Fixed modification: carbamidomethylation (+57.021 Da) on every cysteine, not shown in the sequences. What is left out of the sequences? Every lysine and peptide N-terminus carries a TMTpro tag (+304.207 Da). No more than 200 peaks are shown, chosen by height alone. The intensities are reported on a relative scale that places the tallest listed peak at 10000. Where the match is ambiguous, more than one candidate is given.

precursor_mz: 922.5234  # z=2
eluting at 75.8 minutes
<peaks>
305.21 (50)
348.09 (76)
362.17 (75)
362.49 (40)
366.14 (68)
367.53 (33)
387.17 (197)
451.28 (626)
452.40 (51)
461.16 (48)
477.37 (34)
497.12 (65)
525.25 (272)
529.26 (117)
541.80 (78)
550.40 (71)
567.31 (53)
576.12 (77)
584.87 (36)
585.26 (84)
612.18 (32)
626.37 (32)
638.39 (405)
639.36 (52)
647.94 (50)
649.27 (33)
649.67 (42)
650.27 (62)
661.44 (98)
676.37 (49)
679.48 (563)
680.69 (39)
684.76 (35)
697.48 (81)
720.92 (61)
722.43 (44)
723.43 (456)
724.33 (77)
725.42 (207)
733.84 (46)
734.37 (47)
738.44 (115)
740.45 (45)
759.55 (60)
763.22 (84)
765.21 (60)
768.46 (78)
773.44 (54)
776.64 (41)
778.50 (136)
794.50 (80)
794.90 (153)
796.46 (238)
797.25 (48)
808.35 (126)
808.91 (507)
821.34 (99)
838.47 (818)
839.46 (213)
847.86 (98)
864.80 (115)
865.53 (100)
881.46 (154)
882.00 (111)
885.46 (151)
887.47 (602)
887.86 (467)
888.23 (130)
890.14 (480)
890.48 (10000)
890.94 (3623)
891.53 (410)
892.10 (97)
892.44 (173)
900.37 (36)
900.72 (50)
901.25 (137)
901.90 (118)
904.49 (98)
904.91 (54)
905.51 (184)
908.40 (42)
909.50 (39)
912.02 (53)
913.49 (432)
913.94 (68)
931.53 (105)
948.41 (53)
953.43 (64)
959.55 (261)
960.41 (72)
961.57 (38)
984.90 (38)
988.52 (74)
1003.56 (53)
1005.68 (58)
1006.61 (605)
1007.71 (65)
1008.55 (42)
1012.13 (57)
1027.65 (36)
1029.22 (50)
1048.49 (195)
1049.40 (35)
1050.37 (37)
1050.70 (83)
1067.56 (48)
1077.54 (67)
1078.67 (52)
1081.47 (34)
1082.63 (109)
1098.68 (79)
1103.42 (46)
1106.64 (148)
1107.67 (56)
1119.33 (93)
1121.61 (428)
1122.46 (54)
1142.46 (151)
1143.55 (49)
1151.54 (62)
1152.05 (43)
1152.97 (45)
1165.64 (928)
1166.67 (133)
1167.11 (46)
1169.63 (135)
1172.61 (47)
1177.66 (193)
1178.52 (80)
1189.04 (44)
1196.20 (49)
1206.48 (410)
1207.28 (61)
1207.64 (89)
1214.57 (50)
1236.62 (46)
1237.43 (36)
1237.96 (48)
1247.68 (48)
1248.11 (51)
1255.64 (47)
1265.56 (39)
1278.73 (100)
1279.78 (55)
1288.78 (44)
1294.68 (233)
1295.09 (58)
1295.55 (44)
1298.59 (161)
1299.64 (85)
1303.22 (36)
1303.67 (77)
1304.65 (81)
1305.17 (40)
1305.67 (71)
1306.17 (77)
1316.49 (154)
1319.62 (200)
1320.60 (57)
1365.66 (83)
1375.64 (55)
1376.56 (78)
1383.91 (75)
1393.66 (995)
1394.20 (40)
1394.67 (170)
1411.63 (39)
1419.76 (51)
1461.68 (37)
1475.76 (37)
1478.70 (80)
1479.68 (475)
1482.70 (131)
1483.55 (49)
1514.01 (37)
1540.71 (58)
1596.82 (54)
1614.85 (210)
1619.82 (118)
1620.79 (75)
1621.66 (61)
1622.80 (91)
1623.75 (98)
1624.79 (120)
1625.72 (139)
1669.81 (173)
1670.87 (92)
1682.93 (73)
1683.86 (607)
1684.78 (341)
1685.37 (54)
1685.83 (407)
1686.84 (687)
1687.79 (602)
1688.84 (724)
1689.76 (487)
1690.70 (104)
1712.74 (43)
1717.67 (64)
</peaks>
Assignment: RFDDVLDEVK
Certainty: likely
Alternative assignments: RFDDVIDEVK - long shot
I/L variants: identical fragment masses.
Fragment matches under the best match: y(1) = 451.28, y(1)+i = 452.40, y(3) = 679.48, b(3) = 723.43, b(3)+i = 724.33, b(4) = 838.47, b(4)+i = 839.46, y(5)-NH3 = 890.48, parent-H2O^2 = 913.49, y(6) = 1006.61, y(6)+i = 1007.71, y(7) = 1121.61, y(7)+i = 1122.46, b(7) = 1165.64, b(7)+i = 1166.67, b(8) = 1294.68, b(9) = 1393.66

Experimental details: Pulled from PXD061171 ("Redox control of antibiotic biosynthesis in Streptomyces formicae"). Species: Streptomyces formicae. Conditions of this sample: material: whole-cell biomass; medium: SFM agar; time: 5 days growth. Peptides were produced with trypsin as the protease. The spectra come from Orbitrap Eclipse, and fragmentation was by CID. Fragment tolerance: 0.5 m/z.